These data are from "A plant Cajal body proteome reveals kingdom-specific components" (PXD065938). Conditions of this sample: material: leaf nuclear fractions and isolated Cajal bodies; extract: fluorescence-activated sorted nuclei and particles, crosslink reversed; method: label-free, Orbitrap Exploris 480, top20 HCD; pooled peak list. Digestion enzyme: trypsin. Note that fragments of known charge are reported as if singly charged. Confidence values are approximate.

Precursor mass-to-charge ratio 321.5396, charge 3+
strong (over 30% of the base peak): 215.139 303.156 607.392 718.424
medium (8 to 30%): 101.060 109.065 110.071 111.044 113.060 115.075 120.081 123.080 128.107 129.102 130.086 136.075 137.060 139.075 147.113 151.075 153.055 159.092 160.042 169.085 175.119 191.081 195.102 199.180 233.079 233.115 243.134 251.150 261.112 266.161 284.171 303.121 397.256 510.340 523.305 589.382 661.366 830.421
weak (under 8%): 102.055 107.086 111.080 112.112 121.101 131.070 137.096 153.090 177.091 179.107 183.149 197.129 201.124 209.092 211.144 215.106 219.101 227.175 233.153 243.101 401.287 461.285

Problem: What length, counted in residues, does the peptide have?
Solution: 8 residues in total.

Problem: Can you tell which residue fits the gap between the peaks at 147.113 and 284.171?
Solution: Gap 137.058: histidine (H), residue mass 137.059.

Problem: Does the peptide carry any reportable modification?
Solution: No, none to report.

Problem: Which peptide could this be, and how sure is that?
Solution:
#1 ILEPLLHK | very high

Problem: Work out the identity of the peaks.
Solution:
imm. E 102.06
imm. H 110.07
y1-H2O 129.10
y1-NH3 130.09
y1 147.11
a2 199.18
b2 227.18
y2-H2O 266.16
y2 284.17
y3 397.26
internal-PLLH 461.29
y4 510.34
y5 607.39
y6-H2O 718.42

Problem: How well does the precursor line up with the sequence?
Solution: With a calculated m/z of 321.5393, the error comes to +1.0 ppm.